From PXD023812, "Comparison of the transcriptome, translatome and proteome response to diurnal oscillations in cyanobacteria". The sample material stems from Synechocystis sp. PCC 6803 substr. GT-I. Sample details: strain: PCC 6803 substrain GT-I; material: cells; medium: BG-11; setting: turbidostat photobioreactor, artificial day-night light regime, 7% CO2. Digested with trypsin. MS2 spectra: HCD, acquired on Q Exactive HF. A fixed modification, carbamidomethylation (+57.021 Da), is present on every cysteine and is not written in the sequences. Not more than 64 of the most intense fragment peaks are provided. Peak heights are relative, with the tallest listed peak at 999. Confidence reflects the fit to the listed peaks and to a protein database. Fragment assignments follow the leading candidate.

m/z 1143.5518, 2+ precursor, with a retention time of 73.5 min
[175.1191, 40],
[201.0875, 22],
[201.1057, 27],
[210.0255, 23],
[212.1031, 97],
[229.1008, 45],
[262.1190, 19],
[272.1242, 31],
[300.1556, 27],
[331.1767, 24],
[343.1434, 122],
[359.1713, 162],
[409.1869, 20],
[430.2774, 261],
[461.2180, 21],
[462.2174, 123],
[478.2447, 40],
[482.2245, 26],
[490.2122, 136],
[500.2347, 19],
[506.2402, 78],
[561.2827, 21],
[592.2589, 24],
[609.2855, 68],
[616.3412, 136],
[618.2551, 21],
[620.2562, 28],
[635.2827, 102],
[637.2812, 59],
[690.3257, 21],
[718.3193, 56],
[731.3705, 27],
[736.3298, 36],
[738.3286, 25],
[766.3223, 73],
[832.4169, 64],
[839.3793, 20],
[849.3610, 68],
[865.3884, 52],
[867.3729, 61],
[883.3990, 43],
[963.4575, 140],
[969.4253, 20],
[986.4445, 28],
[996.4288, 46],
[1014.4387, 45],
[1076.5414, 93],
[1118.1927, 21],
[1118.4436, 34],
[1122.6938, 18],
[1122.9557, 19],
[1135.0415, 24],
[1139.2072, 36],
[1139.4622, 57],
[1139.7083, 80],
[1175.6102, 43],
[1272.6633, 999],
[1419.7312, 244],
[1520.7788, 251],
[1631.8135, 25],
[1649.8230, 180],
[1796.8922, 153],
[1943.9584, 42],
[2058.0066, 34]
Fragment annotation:
* 175.12 = y1
* 430.28 = y4
* 616.34 = y6
* 731.37 = y7
* 832.42 = y8
* 963.46 = y9
* 1076.54 = y10
* 1175.61 = y11
* 1272.66 = y12
* 1419.73 = y13
* 1520.78 = y14
* 1649.82 = y15
* 1796.89 = y16
* 1943.96 = y17
* 2058.01 = y18
* 229.10 = b2
* 343.14 = b3
* 490.21 = b4
* 637.28 = b5
* 766.32 = b6
* 867.37 = b7
* 1014.44 = b8
* 1631.81 = y15-H2O
* 620.26 = b5-NH3
* 849.36 = b7-H2O
* 996.43 = b8-H2O
* 201.11 = a2
* 462.22 = a4
* 609.29 = a5
* 738.33 = a6
* 839.38 = a7
* 986.44 = a8
* 1135.04 = parent-NH3++
* 212.10 = internal PN
* 262.12 = internal NF
* 272.12 = internal DGV
* 359.17 = internal PNF
* 409.19 = internal NFF
* 506.24 = internal PNFF
* 635.28 = internal PNFFE
* 736.33 = internal PNFFET
Best candidate: MPNFFETFPVIMTDADGVVR - 99%
PTMs: none; Formula: C104H156N24O30S2; Theoretical neutral mass: 2285.0861 Da; Share of listed intensity explained: 86%; Source protein: Photosystem II CP47 reaction center protein (psbB, P05429); Protein positions: 359-378; Taxon: Synechocystis sp.; Neutral mass: 2285.089 Da; Order not shown by the fragments: M1-P2, A15-D16, G17-V19